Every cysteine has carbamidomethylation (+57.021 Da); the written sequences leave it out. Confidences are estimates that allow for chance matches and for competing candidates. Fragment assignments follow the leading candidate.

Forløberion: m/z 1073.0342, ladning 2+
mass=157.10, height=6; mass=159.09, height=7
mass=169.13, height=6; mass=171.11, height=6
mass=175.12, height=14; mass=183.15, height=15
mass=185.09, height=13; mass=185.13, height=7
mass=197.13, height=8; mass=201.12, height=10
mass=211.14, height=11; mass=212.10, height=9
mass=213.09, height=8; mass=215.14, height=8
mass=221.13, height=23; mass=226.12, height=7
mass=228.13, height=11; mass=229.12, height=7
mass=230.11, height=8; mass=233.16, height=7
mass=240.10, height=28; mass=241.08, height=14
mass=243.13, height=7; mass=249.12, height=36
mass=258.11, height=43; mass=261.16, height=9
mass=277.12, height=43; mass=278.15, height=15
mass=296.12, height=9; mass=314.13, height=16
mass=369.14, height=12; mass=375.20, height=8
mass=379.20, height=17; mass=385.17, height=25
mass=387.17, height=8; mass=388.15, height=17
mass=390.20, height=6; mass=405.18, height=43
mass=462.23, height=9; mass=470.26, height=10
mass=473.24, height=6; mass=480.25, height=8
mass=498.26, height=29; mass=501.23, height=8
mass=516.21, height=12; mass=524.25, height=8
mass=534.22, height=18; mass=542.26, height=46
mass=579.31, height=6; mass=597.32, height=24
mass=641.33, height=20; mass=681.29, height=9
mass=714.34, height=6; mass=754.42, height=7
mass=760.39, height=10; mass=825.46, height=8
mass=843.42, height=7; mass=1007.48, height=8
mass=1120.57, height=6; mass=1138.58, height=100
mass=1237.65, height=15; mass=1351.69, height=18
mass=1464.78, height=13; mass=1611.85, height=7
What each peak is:
* 278.15 = y2
* 379.20 = y3
* 542.26 = y4
* 641.33 = y5
* 754.42 = y6
* 825.46 = y7
* 1138.58 = y10
* 1237.65 = y11
* 1351.69 = y12
* 1464.78 = y13
* 1611.85 = y14
* 277.12 = b2
* 405.18 = b3
* 534.22 = b4
* 681.29 = b5
* 1007.48 = b8
* 524.25 = y4-H2O
* 1120.57 = y10-H2O
* 387.17 = b3-H2O
* 388.15 = b3-NH3
* 516.21 = b4-H2O
* 249.12 = a2
* 157.10 = int. PS-CO
* 169.13 = int. VP-CO
* 185.09 = int. PS
* 185.13 = int. AL
* 197.13 = int. VP
* 228.13 = int. LN
* 230.11 = int. EQ-CO
* 233.16 = int. FL-CO
* 240.10 = int. EQ-H2O
* 258.11 = int. EQ
* 261.16 = int. FL
* 296.12 = int. PSE-H2O
* 314.13 = int. PSE
* 375.20 = int. FLN
* 385.17 = int. PSEA
* 390.20 = int. EFL
* 498.26 = int. PSEAL
* 597.32 = int. PSEALV
Peptide matches:
1) FEQEFLNVPSEALVYTMK (very strong, 99%)
Monoisotopic mass: 2144.0500 Da | Share of listed intensity explained: 76% | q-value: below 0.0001 | Protein: Glycine--tRNA ligase beta subunit (glyS, B6EGT3) | Position in protein: 264-281

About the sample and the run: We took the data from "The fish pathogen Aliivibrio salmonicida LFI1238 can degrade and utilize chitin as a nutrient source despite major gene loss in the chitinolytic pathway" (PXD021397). Species sampled: Aliivibrio salmonicida LFI1238. Sample conditions: strain: LFI1238; medium: minimal medium with 1% beta-chitin as sole carbon source; time: mid-exponential phase. The proteins underwent trypsin digestion. Spectra were acquired by HCD fragmentation; the instrument was Q Exactive.